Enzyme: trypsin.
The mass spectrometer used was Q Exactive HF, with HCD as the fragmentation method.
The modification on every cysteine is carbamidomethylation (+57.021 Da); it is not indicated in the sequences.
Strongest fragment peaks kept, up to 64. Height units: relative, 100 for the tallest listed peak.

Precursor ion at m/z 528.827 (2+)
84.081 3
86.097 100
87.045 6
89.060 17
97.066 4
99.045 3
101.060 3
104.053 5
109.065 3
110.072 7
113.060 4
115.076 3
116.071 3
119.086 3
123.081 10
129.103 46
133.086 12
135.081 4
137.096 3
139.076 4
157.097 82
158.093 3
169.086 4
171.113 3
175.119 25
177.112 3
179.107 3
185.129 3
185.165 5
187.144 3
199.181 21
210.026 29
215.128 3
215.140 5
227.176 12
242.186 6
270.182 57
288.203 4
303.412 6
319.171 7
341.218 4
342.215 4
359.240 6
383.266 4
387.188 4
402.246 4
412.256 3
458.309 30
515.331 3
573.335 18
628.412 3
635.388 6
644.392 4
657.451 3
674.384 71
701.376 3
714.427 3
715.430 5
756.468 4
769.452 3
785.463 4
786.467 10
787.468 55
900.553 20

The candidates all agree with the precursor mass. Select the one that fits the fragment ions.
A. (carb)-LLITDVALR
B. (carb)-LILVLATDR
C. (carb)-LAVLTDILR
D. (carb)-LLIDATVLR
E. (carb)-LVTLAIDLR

The answer is (carb)-LLITDVALR, option A. b and y ions matched to peaks: 12 for A, 7 for B, 5 for C, 9 for D and 5 for E.

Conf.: 0.85
Peak annotations: 86.10: imm. L/I, 129.10: a1, 157.10: b1, 158.09: y1-NH3, 171.11: int VA, 175.12: y1, 185.13: int AL, 187.14: int IT-CO, 199.18: int LI-CO, 215.14: int IT, 227.18: int LI, 242.19: a2, 270.18: b2, 288.20: y2, 342.22: y3-NH3, 359.24: y3, 383.27: b3, 387.19: int TDVA, 458.31: y4, 573.34: y5, 674.38: y6, 769.45: b7, 787.47: y7, 900.55: y8